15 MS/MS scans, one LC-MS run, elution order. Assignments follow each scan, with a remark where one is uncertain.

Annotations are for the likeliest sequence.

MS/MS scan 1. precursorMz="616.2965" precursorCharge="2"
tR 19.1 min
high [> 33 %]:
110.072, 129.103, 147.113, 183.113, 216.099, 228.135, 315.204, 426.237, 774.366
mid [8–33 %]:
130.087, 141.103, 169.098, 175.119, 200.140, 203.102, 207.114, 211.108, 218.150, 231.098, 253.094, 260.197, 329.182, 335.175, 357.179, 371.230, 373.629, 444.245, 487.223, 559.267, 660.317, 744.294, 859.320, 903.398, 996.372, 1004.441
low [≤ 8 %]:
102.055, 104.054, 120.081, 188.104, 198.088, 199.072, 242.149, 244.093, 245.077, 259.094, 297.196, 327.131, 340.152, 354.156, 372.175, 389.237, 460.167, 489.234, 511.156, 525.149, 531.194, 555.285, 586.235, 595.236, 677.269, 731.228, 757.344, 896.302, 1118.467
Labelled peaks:
315.204,y3
228.135,b2
147.113,y1
774.366,y7
129.103,y1-18
216.099,int NT
426.237,y4-18
211.108,b2-17
130.087,y1-17
1004.441,y9
444.245,y4
329.182,b3
218.150,y2
169.098,int PA
660.317,y6
141.103,int PA-28
200.140,a2
903.398,y8
559.267,y5
203.102,int TE-28
231.098,int TE
244.093,int EN
757.344,y7-17
198.088,int NT-18
245.077,int DE
460.167,int ENTD
102.055,imm E
188.104,int NT-28
Plausible peptides: {"LNTENTDEPAK": "very strong, 99%"}
Modifications: none
Chemical formula: C50H82N14O22
Bond coverage: 9 of 10
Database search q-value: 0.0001
Protein match: Uncharacterized protein (HMPREF9195_01993, A0AA87NP83)
Precursor neutral mass: 1230.578 Da
Order taken from the database: L1-N2

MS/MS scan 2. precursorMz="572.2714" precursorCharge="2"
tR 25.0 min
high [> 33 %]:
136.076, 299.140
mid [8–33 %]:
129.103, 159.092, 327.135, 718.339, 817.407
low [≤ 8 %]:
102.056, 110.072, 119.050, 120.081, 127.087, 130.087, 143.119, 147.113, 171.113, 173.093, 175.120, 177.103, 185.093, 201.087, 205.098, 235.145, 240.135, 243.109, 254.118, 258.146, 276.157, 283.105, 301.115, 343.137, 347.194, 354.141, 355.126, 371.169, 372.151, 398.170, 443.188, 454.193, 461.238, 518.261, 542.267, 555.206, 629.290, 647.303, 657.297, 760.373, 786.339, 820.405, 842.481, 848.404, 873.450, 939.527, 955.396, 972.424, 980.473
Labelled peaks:
136.076,imm Y
299.140,a2
718.339,y7
817.407,y8
327.135,b2
129.103,y1-18
518.261,y5
143.119,int VA-28
130.087,y1-17
347.194,y3
647.303,y6
147.113,y1
171.113,int VA
276.157,y2
258.146,y2-18
372.151,int AEGN
201.087,int AE
173.093,int AE-28
243.109,int GNA
461.238,y4
283.105,int EGN-18
102.056,imm E
980.473,y9
629.290,y6-18
301.115,int EGN
Plausible peptides: {"YYVAEGNAEK": "very strong, 99%"}
Modifications: none
Chemical formula: C51H74N12O18
Bond coverage: 9 of 9
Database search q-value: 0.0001
Protein match: Nitroreductase domain-containing protein (HMPREF9195_00928, A0AA87NMA9)
Precursor neutral mass: 1142.528 Da
Order taken from the database: none

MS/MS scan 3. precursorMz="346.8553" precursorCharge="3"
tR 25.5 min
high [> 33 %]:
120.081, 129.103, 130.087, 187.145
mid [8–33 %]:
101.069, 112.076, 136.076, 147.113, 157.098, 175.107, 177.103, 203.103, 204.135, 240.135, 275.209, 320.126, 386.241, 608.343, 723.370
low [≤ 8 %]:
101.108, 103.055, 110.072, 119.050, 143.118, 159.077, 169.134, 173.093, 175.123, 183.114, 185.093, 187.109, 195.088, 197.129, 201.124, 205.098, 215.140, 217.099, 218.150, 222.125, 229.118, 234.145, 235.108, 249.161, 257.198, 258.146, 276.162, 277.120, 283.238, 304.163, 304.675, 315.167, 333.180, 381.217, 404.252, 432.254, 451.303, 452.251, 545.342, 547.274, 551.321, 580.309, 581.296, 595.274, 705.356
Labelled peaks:
120.081,imm F
129.103,y1-18
187.145,int TI-28
130.087,y1-17
723.370,y6
240.135,int EK-18
147.113,y1
275.209,y2
608.343,y5
175.107,a2
203.103,b2
386.241,y3-18
177.103,int GF-28
320.126,int DGF
215.140,int TI
201.124,int ID-28
197.129,int TI-18
404.252,y3
258.146,int EK
257.198,y2-18
205.098,int GF
229.118,int ID
705.356,y6-18
304.675,y5^2
276.162,y4^2
277.120,int FE
185.093,b2-18
101.108,imm K
551.321,y4
Plausible peptides: {"TTIDGFEKK": "very strong, 99%"}
Modifications: none
Chemical formula: C46H75N11O16
Bond coverage: 7 of 8
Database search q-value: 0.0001
Protein match: Pyruvate, phosphate dikinase (HMPREF9195_01616, A0AA87NSD1)
Precursor neutral mass: 1037.544 Da
Order taken from the database: none

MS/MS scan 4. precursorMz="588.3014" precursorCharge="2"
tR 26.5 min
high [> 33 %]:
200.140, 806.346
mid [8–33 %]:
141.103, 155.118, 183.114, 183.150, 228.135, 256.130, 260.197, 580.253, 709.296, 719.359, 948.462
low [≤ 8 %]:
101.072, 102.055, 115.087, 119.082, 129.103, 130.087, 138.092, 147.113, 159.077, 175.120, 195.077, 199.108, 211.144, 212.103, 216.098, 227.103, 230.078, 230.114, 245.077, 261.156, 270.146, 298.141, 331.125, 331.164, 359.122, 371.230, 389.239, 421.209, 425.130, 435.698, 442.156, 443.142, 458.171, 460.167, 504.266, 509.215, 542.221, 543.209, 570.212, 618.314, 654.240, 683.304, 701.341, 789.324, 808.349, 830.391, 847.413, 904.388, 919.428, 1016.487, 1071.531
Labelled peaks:
200.140,a2
948.462,y8
719.359,y6
228.135,b2
260.197,y2
129.103,y1-18
147.113,y1
371.230,y3-18
130.087,y1-17
618.314,y5
830.391,y7-17
460.167,int TNDE
359.122,int NDE
389.239,y3
331.125,int TND
504.266,y4
847.413,y7
331.164,int TQT
101.072,imm Q
102.055,imm E
701.341,y6-18
Plausible peptides: {"NITQTNDELK": "very strong, 99%"}
Modifications: none
Chemical formula: C48H82N14O20
Bond coverage: 8 of 9
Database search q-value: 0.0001
Protein match: Flagellar Assembly Protein A N-terminal region domain-containing protein (HMPREF9195_01537, A0AA87NLS8)
Precursor neutral mass: 1174.588 Da
Order taken from the database: N1-I2

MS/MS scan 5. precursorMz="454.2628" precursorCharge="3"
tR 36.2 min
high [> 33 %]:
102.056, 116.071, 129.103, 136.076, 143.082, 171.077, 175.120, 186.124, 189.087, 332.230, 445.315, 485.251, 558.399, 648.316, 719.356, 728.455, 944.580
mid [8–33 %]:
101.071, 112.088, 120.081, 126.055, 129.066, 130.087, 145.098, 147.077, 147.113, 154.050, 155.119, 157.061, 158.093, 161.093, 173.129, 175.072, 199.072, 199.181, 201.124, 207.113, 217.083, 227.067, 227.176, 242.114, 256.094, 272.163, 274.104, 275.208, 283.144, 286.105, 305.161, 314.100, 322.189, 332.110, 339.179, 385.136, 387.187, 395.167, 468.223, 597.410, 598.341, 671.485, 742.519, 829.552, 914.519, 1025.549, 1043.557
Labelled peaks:
129.103,y1-18
332.230,y3
445.315,y4
558.399,y5
102.056,imm E
944.580,y9
147.113,y1
201.124,b2
173.129,a2
671.485,y6
829.552,y8
387.187,int DSAI
130.087,y1-17
275.208,y2
332.110,int SED
742.519,y7
272.163,int SAI
314.100,int SED-18
256.094,int DSA-18
274.104,int DSA
Plausible peptides: {"LSSEDSAILIGKK": "very strong, 99%"}
Modifications: none
Chemical formula: C59H105N15O21
Bond coverage: 10 of 12
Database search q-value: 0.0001
Protein match: RNA-binding protein KhpB (khpB, A0AA87TFL8)
Precursor neutral mass: 1359.767 Da
Order taken from the database: L1-S2, S3-E4

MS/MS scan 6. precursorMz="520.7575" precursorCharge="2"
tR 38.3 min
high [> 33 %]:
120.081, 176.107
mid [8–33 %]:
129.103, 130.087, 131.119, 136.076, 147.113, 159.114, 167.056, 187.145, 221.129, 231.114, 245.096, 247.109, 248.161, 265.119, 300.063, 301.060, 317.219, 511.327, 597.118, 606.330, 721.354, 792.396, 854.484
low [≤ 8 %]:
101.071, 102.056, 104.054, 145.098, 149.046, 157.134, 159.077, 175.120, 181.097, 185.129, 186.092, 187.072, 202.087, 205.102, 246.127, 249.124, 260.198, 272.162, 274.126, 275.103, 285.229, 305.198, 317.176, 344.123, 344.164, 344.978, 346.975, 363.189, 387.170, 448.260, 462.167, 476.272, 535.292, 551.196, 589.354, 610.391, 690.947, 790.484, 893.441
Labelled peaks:
120.081,imm F
147.113,y1
129.103,y1-18
221.129,a2
130.087,y1-17
792.396,y8
231.114,b2-18
317.219,y3
721.354,y7
606.330,y6
893.441,y9
448.260,y4
260.198,y2
249.124,b2
104.054,imm M
535.292,y5
Plausible peptides: {"FTADASMGIK": "very strong, 99%"}
Modifications: none
Chemical formula: C45H73N11O15S
Bond coverage: 9 of 9
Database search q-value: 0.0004
Protein match: Ig-like domain-containing protein (HMPREF9195_00510, A0AA87TFS6)
Precursor neutral mass: 1039.500 Da
Order taken from the database: none

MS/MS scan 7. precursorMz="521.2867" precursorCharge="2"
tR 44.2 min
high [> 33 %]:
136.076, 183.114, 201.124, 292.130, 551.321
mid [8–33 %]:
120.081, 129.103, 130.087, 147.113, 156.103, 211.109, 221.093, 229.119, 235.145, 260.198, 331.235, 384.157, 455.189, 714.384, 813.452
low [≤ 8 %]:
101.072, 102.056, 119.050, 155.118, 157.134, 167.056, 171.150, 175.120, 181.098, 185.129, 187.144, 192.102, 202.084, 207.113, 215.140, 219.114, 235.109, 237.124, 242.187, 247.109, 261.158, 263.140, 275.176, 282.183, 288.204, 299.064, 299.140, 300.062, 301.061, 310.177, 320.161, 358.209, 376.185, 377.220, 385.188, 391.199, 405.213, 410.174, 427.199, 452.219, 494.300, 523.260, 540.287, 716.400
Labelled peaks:
136.076,imm Y
201.124,a2
292.130,int GYA
551.321,y5
714.384,y6
147.113,y1
260.198,y2
129.103,y1-18
384.157,int YGY
221.093,int YG
331.235,y3
229.119,b2
235.145,int VY-28
813.452,y7
130.087,y1-17
211.109,b2-18
102.056,a1
320.161,int VYG
494.300,y4
405.213,int GYAL
157.134,int AL-28
263.140,int VY
235.109,int YA
310.177,b3-18
242.187,y2-18
207.113,int YA-28
185.129,int AL
Plausible peptides: {"EVVYGYALK": "very strong, 99%"}
Modifications: none
Chemical formula: C50H76N10O14
Bond coverage: 7 of 8
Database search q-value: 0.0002
Protein match: BON domain-containing protein (HMPREF9195_01443, A0AA87NQD0)
Precursor neutral mass: 1040.559 Da
Order taken from the database: E1-V2

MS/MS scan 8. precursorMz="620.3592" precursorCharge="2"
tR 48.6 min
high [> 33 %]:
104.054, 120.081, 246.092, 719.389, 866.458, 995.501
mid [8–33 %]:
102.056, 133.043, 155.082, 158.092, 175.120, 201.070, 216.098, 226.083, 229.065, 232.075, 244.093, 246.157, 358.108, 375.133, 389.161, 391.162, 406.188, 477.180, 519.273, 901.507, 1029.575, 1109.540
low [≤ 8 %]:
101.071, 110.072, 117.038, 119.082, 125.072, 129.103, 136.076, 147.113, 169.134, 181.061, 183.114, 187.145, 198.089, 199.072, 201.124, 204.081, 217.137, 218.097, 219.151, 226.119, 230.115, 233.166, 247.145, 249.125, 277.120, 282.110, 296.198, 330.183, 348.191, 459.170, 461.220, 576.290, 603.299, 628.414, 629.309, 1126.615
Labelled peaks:
175.120,y1
1029.575,y10
901.507,y8
158.092,y1-17
1126.615,y11
628.414,y5
Plausible peptides: {"IPGAGTDILINR": "strong, 90%"}
Modifications: none
Chemical formula: C54H94N16O17
Bond coverage: 5 of 11
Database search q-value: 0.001
Protein match: MobA-like NTP transferase domain-containing protein (HMPREF9195_01020, A0AA87TGV1)
Precursor neutral mass: 1238.704 Da
Order taken from the database: G3-A4, G5-D7, I8-N11
Probably mixed in: MNEFVTLC(+57.02)AR (2+), giving b2 246.092, y2 246.157, b3 375.133, y3 406.188, y4 519.273, y6 719.389, y7 866.458, y8 995.501, y9 1109.540

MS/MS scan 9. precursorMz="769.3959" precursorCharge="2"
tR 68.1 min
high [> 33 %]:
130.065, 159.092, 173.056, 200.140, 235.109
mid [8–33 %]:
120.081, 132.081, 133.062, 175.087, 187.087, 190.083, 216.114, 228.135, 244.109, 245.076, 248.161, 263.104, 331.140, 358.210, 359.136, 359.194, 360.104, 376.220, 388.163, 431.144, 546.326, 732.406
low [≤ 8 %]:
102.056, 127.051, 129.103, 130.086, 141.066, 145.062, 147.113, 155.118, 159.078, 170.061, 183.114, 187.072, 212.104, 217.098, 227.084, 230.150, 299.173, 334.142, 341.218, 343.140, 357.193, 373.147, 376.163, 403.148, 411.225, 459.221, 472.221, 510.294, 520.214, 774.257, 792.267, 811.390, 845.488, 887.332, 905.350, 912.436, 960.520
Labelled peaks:
200.140,a2
248.161,y2
228.135,b2
129.103,y1-18
411.225,y3
147.113,y1
130.086,y1-17
912.436,y8
102.056,imm E
510.294,y4
341.218,b3
811.390,y7
230.150,y2-18
Plausible peptides: {"NLLDGLTGEDVYTK": "strong, 90%"}
Modifications: none
Chemical formula: C67H108N16O25
Bond coverage: 8 of 13
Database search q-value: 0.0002
Protein match: Galactose/glucose-binding lipoprotein (mglB, S5ZXP6)
Precursor neutral mass: 1536.777 Da
Order taken from the database: N1-L2, D4-L6, G8-D10
Probably mixed in: DFADEDIWGIQTK (2+), giving b2 263.104, b3 334.142, y3 376.220, y5 546.326, y6 732.406, y7 845.488, y8 960.520

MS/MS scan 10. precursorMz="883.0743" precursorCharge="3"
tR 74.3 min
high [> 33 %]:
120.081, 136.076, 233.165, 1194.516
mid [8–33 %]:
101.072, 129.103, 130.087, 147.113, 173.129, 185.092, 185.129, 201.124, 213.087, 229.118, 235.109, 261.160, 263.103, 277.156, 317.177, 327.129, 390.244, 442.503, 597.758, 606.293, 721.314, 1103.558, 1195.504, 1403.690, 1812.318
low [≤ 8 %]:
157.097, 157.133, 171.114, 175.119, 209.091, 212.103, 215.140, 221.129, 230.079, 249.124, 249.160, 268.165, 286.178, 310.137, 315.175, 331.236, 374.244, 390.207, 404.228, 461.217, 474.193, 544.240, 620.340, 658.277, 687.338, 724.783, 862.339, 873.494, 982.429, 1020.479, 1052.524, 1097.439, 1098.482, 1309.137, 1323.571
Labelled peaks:
120.081,imm F
1194.516,y10
136.076,imm Y
147.113,y1
129.103,y1-18
185.129,b2
327.129,int PDN
130.087,y1-17
606.293,y5
721.314,y6
597.758,y10^2
157.133,a2
1097.439,y9
1323.571,y11
982.429,y8
390.207,y3
687.338,b7-18
Plausible peptides: {"LAAYNTANGTFTVEPDNFDTDGWK": "strong, 90%"}
Modifications: none
Chemical formula: C118H167N29O41
Bond coverage: 9 of 23
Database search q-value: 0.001
Protein match: Ig-like domain-containing protein (HMPREF9195_01375, A0AA87TGB8)
Precursor neutral mass: 2646.201 Da
Order taken from the database: L1-A2, A3-V13, N17-F18, T20-D21, G22-W23

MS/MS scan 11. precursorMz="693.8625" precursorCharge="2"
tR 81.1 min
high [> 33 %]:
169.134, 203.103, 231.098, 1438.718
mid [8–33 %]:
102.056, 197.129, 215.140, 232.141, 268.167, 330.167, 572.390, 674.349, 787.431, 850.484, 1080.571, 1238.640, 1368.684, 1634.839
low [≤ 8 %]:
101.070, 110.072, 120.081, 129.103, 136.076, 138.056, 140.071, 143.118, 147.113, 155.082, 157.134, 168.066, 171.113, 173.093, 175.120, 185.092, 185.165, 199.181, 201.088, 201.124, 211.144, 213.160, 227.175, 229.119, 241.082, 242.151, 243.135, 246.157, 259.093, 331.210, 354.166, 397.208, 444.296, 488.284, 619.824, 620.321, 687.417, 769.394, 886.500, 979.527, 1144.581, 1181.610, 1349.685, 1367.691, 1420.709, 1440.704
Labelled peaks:
787.431,y7
215.140,a2
674.349,y6
102.056,a1
1144.581,y10
488.284,y4
175.120,y1
886.500,y8
243.135,b2
246.157,y2
354.166,b3-18
Plausible peptides: {"EIEEVIADLEAR": "strong, 90%"}
Modifications: none
Chemical formula: C59H99N15O23
Bond coverage: 7 of 11
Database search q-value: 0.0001
Protein match: FliA/WhiG family RNA polymerase sigma factor (HMPREF9195_00323, A0AA87NTE3)
Precursor neutral mass: 1385.710 Da
Order taken from the database: E1-I2, A7-D8, L9-E10
Probably mixed in: TEVLPVAEGTTEYDKLVGR (3+), giving b2 231.098, y2 232.141, b3 330.167, y3 331.210, y4 444.296, y5 572.390, y6 687.417, y7 850.484, y8 979.527, y9 1080.571, y11 1238.640, y12 1367.691, y13 1438.718, y15 1634.839

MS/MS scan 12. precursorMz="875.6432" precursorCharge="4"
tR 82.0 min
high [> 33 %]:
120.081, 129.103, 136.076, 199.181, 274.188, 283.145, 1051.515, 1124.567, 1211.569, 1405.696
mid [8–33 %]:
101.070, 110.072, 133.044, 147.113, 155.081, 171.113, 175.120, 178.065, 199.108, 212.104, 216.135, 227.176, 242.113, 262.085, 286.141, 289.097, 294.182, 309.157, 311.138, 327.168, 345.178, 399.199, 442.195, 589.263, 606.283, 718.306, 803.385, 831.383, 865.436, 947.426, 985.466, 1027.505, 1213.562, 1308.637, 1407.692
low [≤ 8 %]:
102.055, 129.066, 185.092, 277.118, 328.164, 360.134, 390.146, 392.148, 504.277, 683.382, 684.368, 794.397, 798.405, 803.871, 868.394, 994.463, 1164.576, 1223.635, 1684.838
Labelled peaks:
1211.569,y11
120.081,imm F
136.076,imm Y
283.145,a2
110.072,imm H
311.138,b2
175.120,y1
985.466,y9
606.283,y11^2
994.463,y19-18^2
102.055,imm E
390.146,int AGNM(+15.99)
504.277,y4
Plausible peptides: {"YFESTGAFTAGNM(+15.99)TISAEGAEHPEGSHAEISER": "weak, 60%"}
Precursor neutral mass: 3498.544 Da
Probably mixed in: SKEPGSLGEALYEDVR (2+), giving b2 216.135, y2 274.188, b3 345.178, y6 794.397, y7 865.436, y12 1308.637, y13 1405.696

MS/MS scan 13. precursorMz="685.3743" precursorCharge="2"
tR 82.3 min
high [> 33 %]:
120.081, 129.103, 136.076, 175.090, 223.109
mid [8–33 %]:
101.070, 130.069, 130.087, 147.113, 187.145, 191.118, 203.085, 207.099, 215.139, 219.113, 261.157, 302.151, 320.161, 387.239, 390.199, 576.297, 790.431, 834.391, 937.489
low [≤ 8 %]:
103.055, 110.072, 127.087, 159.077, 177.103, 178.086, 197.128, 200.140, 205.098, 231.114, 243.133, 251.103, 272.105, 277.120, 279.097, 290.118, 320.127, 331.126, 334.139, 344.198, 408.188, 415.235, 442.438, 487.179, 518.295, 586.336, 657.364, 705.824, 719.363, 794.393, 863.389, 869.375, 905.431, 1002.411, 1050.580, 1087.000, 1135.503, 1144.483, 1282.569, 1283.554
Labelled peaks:
120.081,imm F
129.103,y1-18
219.113,b2
937.489,y8
302.151,b3-18
191.118,a2
790.431,y7
320.161,b3
130.087,y1-17
147.113,y1
576.297,y5
101.070,imm Q
1050.580,y9
331.126,int SDQ
415.235,b4-18
Plausible peptides: {"FATIFTLSDQVK": "very strong, 99%"}
Modifications: none
Chemical formula: C64H100N14O19
Bond coverage: 6 of 11
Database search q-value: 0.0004
Protein match: Methyl-accepting chemotaxis protein (HMPREF9195_00082, A0AA87NUZ2)
Precursor neutral mass: 1368.734 Da
Order taken from the database: F1-A2, T6-L7, S8-V11
Probably mixed in: MASYDGFELENAKFDDADSNKEGGK (4+), giving b2 203.085, y3 261.157, b3 290.118, y4 390.199, y5 518.295, y7 719.363, y8 834.391, y9 905.431

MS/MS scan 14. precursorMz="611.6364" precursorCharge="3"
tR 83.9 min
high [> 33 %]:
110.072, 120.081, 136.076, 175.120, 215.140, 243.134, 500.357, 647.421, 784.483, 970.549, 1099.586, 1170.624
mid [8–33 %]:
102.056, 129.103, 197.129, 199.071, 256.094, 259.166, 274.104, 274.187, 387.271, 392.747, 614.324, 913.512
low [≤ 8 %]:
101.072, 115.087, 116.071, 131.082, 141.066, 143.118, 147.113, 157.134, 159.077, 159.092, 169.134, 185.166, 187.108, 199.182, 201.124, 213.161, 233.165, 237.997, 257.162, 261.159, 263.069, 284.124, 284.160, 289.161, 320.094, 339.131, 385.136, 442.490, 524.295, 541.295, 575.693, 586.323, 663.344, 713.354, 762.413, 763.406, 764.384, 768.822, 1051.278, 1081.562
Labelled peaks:
215.140,a2
970.549,y8
647.421,y5
120.081,imm F
175.120,y1
243.134,b2
110.072,imm H
784.483,y6
1099.586,y9
500.357,y4
1170.624,y10
102.056,imm E
387.271,y3
274.104,int TGD
274.187,y2
256.094,int TGD-18
392.747,y6^2
913.512,y7
263.069,int DM(+15.99)
1081.562,y9-18
159.077,int TG
185.166,int LV-28
213.161,int LV
541.295,y9-18^2
261.159,int FL
257.162,y2-17
233.165,int FL-28
141.066,int TG-18
131.082,int TG-28
Plausible peptides: {"LETGDM(+15.99)AEGEHFLLVR": "very strong, 99%"}
Modifications: oxidation on M6
Chemical formula: C79H125N21O27S
Bond coverage: 11 of 15
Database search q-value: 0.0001
Protein match: Ig-like domain-containing protein (HMPREF9195_00750, A0AA87TFF9)
Precursor neutral mass: 1831.887 Da
Order taken from the database: L1-E2, T3-M6

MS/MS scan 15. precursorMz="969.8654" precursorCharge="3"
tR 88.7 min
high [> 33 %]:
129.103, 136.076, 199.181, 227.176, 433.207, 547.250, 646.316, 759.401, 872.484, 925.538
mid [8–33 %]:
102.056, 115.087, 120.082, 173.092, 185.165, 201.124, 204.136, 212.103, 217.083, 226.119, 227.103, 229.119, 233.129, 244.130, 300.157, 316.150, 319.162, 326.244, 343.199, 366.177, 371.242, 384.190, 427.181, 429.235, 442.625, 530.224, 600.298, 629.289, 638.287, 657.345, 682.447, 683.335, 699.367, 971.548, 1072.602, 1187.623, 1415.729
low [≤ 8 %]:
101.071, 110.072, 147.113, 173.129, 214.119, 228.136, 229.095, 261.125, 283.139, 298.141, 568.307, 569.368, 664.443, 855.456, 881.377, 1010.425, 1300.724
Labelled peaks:
547.250,y5
199.181,a2
227.176,b2
646.316,y6
872.484,y8
759.401,y7
925.538,b8
129.103,y1-18
433.207,y4
226.119,int PQ
1187.623,y11
204.136,y2
201.124,int TV
682.447,b6
229.119,int ID
530.224,y5-17
1415.729,y13
319.162,y3
971.548,y9
326.244,b3
429.235,int IDTV
699.367,y13-18^2
300.157,int AID
102.056,imm E
244.130,int DK
1072.602,y10
173.092,int TA
384.190,int PQGT
217.083,int DT
316.150,int DTV
343.199,int VDK
227.103,int EP
629.289,y6-17
147.113,y1
855.456,y8-17
298.141,int DTV-18
664.443,b6-18
568.307,int PQGTAI
173.129,int TV-28
229.095,int NN
228.136,int IN
214.119,int VN
1300.724,y12
101.071,imm Q
283.139,int PQG
569.368,b5
Plausible peptides: {"ILVDKINEPQGTAIDIDTVLLVNNDGK": "very strong, 99%"}
Modifications: none
Chemical formula: C127H215N33O44
Bond coverage: 18 of 26
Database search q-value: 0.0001
Protein match: Large ribosomal subunit protein bL21 (rplU, A0AA87NUY0)
Precursor neutral mass: 2906.574 Da
Order taken from the database: D4-K5, N7-E8, P9-I14

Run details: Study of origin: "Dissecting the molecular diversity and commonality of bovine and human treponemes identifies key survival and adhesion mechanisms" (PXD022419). Recorded for this sample: organism: Treponema sp. T19; material: cell pellet. Digestion: trypsin. Instrument of acquisition: Q Exactive.